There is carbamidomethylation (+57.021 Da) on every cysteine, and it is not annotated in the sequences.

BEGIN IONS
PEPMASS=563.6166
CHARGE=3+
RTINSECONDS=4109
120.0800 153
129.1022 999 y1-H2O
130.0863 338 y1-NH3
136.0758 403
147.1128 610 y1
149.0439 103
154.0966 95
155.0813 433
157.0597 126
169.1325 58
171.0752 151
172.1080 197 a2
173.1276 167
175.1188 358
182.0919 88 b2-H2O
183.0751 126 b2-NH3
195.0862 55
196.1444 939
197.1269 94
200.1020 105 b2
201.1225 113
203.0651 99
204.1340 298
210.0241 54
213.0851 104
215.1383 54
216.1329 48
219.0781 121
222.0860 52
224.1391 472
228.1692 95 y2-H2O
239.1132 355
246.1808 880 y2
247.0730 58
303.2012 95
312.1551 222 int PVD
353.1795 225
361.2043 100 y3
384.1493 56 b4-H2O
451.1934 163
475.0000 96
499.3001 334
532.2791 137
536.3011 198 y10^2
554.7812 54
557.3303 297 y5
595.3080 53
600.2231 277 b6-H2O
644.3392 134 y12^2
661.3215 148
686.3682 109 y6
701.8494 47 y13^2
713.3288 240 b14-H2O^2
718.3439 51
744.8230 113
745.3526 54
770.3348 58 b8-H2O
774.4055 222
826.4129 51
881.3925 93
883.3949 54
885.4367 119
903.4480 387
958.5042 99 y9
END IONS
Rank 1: QASDTDLGSKEPVDVK
Match probability: 0.99
Alternatives: none in contention
Modified residues: none
Precursor mass error: +0.9 ppm
Intensity explained: 42%
Bond coverage: 10 of 15
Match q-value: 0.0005
Precursor neutral mass: 1687.828 Da
Peptide ends: one end was not made by the enzyme
Stretches of unproven order: Q1-A2, T5-D6, G8-K10, P12-V13

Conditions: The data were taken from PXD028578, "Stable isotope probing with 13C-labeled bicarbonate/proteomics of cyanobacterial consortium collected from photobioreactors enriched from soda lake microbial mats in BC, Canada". Taxonomy: Phormidium sp. OSCR. Conditions of this sample: material: cell pellet; treatment: 13C-bicarbonate (2% 13C); setting: stirred photobioreactor, 16:8 h light:dark. Enzymatic digestion was performed using trypsin. MS instrument: Q Exactive | fragmentation: HCD.